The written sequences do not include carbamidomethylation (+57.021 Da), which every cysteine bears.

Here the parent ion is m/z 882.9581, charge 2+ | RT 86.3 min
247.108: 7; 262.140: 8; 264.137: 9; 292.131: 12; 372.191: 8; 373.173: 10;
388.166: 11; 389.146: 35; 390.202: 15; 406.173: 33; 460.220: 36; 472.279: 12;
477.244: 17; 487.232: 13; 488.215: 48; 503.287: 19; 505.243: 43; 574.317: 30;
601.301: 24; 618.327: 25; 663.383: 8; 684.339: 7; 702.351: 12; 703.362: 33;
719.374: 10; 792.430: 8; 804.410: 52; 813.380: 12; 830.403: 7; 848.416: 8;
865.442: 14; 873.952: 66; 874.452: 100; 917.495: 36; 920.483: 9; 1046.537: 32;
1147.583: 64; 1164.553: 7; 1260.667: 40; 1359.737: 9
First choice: QYNVLTELTEAIQDK, high
Mods: none
Chemical formula: C77H125N19O28
Theoretical neutral mass: 1763.8941 Da
Mass error: +4.2 ppm
Cleavages seen: 12 of 14
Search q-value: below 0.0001
Observed mass: 1763.902 Da
Labelled peaks: 262.140: y2; 390.202: y3; 503.287: y4; 574.317: y5; 703.362: y6; 804.410: y7; 917.495: y8; 1046.537: y9; 1147.583: y10; 1260.667: y11; 1359.737: y12; 292.131: b2; 406.173: b3; 505.243: b4; 618.327: b5; 719.374: b6; 848.416: b7; 372.191: y3-H2O; 373.173: y3-NH3; 388.166: b3-H2O; 389.146: b3-NH3; 487.232: b4-H2O; 488.215: b4-NH3; 601.301: b5-NH3; 702.351: b6-NH3; 830.403: b7-H2O; 264.137: a2; 477.244: a4; 873.952: parent-H2O²⁺; 874.452: parent-H2O²⁺+i

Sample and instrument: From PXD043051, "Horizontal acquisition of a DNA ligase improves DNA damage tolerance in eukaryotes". This one is from Adineta vaga. Sample conditions: material: whole animal soluble protein extract. Proteolytic enzyme: trypsin. Instrument | timsTOF Pro.